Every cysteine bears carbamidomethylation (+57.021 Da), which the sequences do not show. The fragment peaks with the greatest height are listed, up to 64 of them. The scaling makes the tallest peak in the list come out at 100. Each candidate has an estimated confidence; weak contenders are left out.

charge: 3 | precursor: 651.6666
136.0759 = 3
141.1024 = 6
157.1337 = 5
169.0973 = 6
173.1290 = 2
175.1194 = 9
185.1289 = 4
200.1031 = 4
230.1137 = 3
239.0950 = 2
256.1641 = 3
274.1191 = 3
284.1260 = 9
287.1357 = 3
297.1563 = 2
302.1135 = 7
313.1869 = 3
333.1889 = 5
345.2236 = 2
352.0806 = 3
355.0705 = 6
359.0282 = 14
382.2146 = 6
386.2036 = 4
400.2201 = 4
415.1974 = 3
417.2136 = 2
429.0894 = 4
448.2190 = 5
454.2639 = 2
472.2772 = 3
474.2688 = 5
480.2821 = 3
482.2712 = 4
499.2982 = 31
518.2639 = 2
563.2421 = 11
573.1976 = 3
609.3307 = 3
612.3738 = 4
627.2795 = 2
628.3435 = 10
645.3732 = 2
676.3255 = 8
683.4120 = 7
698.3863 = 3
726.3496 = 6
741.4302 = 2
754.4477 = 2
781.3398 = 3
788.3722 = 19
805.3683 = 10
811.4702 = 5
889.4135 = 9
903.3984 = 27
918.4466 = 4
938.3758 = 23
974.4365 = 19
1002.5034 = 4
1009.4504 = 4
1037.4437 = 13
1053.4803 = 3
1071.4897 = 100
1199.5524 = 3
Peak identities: y1+ +R (175.1194) | y4+ +PQV (499.2982) | y5+ +E (628.3435) | y6+ +C (788.3722) | y7+ +D (903.3984) | y8+ +A (974.4365) | y9+ +P (1071.4897) | y11+ +GA (1199.5524) | b4+ (386.2036) | b6+ +LI (612.3738) | b7+ +A (683.4120) | b8+ +A (754.4477) | b9+ +G (811.4702) | y4-NH3+ (482.2712) | y9-H2O+ (1053.4803) | y12-NH3++ (627.2795) | b2-H2O+ (169.0973) | b3-H2O+ (297.1563) | internal AL-CO (157.1337) | internal AL (185.1289) | internal QA (200.1031) | internal IAA (256.1641) | internal PAD (284.1260) | internal SQA (287.1357) | internal QAL (313.1869) | internal SQAL (400.2201) | internal PADCE (573.1976)
Possible peptides: {"VSQALIAAGAPADCEPQVR": "99%"}
Modifications: only the fixed ones
Calculated monoisotopic mass: 1951.9786 Da
Taxon: Enterobacter cloacae
Neutral mass: 1951.978 Da
Order not fixed by the main ion series: V1-A4, P16-V18

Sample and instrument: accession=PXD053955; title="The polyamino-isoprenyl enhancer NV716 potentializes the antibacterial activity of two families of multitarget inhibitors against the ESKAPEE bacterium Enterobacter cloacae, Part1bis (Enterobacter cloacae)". The sample was sourced from Enterobacter cloacae. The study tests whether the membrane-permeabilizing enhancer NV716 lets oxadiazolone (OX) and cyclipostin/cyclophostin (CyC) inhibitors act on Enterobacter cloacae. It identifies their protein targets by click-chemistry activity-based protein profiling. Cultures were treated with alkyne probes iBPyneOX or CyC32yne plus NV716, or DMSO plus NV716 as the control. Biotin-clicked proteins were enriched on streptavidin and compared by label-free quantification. Conditions of this sample: strain: ATCC 23355; material: cell lysate; extract: streptavidin enrichment of click-labelled proteins. Digestion enzyme: trypsin. Spectra from Q Exactive Plus. The peak lists were processed by MaxQuant, which moves fragments of known charge to their 1+ m/z.